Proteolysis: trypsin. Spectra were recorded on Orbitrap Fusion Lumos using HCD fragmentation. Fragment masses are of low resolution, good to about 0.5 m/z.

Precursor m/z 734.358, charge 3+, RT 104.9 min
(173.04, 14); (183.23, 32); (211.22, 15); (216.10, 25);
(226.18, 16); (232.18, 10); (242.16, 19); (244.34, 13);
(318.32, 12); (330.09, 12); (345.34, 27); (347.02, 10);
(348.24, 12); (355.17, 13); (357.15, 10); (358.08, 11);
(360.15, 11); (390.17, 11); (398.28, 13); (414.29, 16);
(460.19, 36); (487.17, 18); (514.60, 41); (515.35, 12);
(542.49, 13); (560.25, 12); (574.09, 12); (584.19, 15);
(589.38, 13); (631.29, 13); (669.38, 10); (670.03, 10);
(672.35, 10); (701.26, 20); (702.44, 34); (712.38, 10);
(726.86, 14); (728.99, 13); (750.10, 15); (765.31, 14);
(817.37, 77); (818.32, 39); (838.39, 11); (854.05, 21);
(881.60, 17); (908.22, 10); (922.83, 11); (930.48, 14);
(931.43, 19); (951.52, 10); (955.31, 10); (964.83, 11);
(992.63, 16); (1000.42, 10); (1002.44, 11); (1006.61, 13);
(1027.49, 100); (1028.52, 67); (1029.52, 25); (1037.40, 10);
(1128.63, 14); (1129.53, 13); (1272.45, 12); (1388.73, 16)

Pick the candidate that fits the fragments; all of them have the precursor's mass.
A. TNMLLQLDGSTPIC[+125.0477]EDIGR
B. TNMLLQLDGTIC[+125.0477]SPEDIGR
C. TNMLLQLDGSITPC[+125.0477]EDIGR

Answer: A
The b and y ions that match come to 14 for A, 9 for B and 11 for C.

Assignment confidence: 99%
Annotation:
216.10 → b2
232.18 → y2
330.09 → b3-NH3
345.34 → y3
347.02 → b3
460.19 → b4 or y4
514.60 → y8^2
589.38 → y5
701.26 → b6
817.37 → y6
818.32 → y6 iso1
930.48 → y7
1027.49 → y8
1028.52 → y8 iso1
1128.63 → y9
1272.45 → y11